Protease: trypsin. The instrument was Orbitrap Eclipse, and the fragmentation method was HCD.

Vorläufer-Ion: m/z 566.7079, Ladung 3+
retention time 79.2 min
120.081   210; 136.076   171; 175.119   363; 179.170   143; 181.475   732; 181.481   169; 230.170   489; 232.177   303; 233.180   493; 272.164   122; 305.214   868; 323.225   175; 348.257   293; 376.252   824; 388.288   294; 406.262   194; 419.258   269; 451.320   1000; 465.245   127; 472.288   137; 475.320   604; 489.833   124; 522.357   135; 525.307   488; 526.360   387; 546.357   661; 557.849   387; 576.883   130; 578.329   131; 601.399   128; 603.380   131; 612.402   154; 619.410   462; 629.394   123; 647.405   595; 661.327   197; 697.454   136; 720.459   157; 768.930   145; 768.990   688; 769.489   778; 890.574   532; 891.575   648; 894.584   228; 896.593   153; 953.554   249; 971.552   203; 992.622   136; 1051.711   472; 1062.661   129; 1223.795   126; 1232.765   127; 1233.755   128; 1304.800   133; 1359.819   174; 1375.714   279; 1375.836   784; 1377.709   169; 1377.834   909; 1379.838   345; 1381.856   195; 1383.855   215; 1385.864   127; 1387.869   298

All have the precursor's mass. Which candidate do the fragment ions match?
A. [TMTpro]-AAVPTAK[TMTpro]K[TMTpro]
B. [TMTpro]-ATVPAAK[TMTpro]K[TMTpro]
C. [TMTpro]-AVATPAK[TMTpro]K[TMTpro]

(C)

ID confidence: confident
Matched peaks: 305.21 -> cleaved tag; 348.26 -> a1; 376.25 -> b1; 451.32 -> y1; 475.32 -> b2; 526.36 -> y4^2; 546.36 -> b3; 576.88 -> y5^2; 601.40 -> PAK[TMTpro] internal; 612.40 -> y6^2; 619.41 -> a4; 629.39 -> b4-18; 647.41 -> b4; 1051.71 -> y4; 1223.80 -> y6